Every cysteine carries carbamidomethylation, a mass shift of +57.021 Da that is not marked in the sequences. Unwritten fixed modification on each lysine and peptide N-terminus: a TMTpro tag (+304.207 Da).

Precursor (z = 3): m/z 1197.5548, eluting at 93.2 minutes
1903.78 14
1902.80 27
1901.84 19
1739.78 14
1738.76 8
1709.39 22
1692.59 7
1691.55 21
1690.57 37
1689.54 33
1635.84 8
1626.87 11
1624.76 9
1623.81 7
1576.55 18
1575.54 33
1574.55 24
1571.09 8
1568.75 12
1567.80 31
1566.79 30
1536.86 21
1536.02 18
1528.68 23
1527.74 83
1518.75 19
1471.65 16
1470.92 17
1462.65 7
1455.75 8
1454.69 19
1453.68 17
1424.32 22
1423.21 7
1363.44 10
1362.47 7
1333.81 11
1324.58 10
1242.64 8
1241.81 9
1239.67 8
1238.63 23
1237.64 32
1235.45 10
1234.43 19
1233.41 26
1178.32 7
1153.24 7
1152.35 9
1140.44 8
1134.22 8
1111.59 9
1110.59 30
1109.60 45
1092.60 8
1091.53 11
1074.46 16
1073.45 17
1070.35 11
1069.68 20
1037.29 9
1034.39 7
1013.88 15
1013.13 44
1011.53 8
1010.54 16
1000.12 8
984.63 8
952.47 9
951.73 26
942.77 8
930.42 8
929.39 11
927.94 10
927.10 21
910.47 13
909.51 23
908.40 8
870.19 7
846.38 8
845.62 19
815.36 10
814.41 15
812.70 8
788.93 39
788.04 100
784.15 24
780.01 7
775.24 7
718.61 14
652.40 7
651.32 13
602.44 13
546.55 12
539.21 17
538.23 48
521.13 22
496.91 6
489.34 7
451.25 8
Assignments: y3 +EFR (451.25), y4 +S (538.23), y5 +I (651.32), y6 +Y (814.41), y7 +D (929.39), y9 +GS (1073.45), y10 +C (1233.41), y11 +E (1362.47), y13 +PD (1574.55), y13 2+ (788.04), y14 +D (1689.54), y14 2+ (845.62), y15 2+ +Y (927.10), y16 2+ +D (984.63), y17 2+ +G (1013.13), y18 2+ +L (1069.68), y19 2+ +E (1134.22), y24 2+ (1423.21), b2 +AL (489.34), b3 +L (602.44), b6 +GSY (909.51), b7 +T (1010.54), b8 +V (1109.60), b9 +Q (1237.64), b10 +S (1324.58), b11 +E (1453.68), b12 +L (1566.79), b13 +G (1623.81), b14 +D (1738.76), b14 2+ (870.19), b15 +Y (1901.84), b15 2+ (951.73), b24 2+ (1470.92), y4-NH3 (521.13), b8-H2O (1091.53), b16-H2O 2+ (1000.12), y4 M+1 (539.21), y5 M+1 (652.40), y6 M+1 (815.36), b6 M+1 (910.47), y7 M+1 (930.42), b7 M+1 (1011.53), b8-H2O M+1 (1092.60), b8 M+1 (1110.59), y10 M+1 (1234.43), b9 M+1 (1238.63), b12 M+1 (1567.80), y14 M+1 (1690.57), b15 M+1 (1902.80)
Peptide matches:
- ALLGSYTVQSELGDYDPDECGSDYISEFR (confidence 0.99)
Mods: only the fixed ones; Elemental formula: C150[13C]7H233N35[15N]2O57S; Mass error: +1.6 ppm; Intensity explained: 57%; Bond coverage: 22 of 28; Organism: Homo sapiens; Neutral mass: 3589.643 Da; Specificity: one end was not made by the enzyme; Order not shown by the fragments: A1-L2, G4-S5, P17-D18, G21-S22, E27-R29

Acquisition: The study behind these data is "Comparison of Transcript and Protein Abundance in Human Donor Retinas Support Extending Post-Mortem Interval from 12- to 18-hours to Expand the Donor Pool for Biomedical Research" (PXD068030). Organism of origin: Homo sapiens. Recorded for this sample: material: retina (macular punch inferior to fovea); mixed in multiplex: post-mortem interval 12 h and 18 h, 7 donors; fraction: high pH fraction 21% acetonitrile. The enzyme used for digestion was trypsin. The fragmentation method was CID, and the measurements were made on Orbitrap Eclipse. Fragment masses are of low resolution, good to about 0.5 m/z.